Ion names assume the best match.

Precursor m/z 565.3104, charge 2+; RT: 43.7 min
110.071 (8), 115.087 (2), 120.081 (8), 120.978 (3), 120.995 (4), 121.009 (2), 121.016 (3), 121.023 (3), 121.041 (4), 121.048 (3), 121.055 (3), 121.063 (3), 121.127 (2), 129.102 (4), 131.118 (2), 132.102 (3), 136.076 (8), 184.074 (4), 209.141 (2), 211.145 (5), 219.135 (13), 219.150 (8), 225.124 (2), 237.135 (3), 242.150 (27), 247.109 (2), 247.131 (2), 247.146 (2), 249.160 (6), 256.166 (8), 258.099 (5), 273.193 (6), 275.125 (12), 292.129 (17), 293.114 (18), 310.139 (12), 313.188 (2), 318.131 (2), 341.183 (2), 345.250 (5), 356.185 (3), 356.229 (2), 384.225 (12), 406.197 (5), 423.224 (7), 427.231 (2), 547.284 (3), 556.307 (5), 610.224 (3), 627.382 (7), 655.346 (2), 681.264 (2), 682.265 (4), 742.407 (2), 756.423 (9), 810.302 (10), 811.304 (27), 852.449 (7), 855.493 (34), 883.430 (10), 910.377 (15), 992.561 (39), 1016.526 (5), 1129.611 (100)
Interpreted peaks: 110.071 [imm(H)] | 132.102 [y1] | 247.131 [a2] | 275.125 [b2] | 356.185 [b3-18] | 556.307 [parent-18(2+)] | 627.382 [y5] | 756.423 [y6] | 855.493 [y7] | 992.561 [y8] | 1129.611 [parent]
Sequence: HHVEPLERL, 99%
Molecular formula: C50H80N16O14
Error: +2.0 ppm
Matched intensity: 41%
Bond coverage: 5 of 8
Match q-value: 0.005
Source protein: Serpin H1 (SERPINH1, P50454)
Residues: 273-281
Organism: Homo sapiens
Measured neutral mass: 1128.606 Da
Residues the ladder does not order: P5-R8

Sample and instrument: The sample was sourced from Homo sapiens. Experimental condition: material: primary tumor tissue (colon); clinical group: colorectal adenocarcinoma; extract: HLA class I peptides (W6/32 immunoprecipitation). Data were acquired on peptides that had not been treated with a protease. Spectra were acquired on Orbitrap Ascend.